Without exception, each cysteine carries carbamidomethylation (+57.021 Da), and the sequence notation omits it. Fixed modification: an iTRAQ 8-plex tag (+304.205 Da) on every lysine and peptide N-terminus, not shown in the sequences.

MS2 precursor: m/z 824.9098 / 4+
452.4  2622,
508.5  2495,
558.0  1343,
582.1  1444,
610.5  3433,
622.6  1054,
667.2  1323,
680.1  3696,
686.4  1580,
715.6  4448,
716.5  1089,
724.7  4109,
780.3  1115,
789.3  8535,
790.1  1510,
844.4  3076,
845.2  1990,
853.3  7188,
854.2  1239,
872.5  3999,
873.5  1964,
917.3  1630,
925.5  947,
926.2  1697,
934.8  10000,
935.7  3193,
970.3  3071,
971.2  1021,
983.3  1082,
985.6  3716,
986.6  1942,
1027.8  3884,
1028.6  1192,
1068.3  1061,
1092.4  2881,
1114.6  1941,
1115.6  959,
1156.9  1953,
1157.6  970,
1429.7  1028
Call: M[Oxidation]SFGEIEEDAYQEDLGFSLGHLGK - high
Share of listed intensity explained: 73%
Protein match: U4/U6 small nuclear ribonucleoprotein Prp31 (Prpf31, A6KS26)
Observed mass: 3295.610 Da
Interpreted peaks:
934.8: y14²⁺
789.3: y12²⁺
853.3: y13²⁺
724.7: y11²⁺
872.5: b5
1027.8: y16²⁺
985.6: b6
610.5: y9²⁺
970.3: y15²⁺
1092.4: y17²⁺
452.4: b1
508.5: y2
873.5: b5 13C
1156.9: y18²⁺
986.6: b6 13C
1114.6: b7
686.4: b3
582.1: y8²⁺
558.0: b7²⁺
667.2: y10²⁺
983.3: b14²⁺
1068.3: b16²⁺
622.6: b8²⁺
1429.7: b10
1115.6: b7 13C
925.5: b13²⁺

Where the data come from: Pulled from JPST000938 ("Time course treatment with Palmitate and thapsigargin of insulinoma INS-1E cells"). The analysed material came from Rattus rattus. The enzyme used for digestion was trypsin. Instrument = LTQ Orbitrap Velos; fragmentation = CID. Fragments were measured at unit resolution, so match them within 0.5 m/z.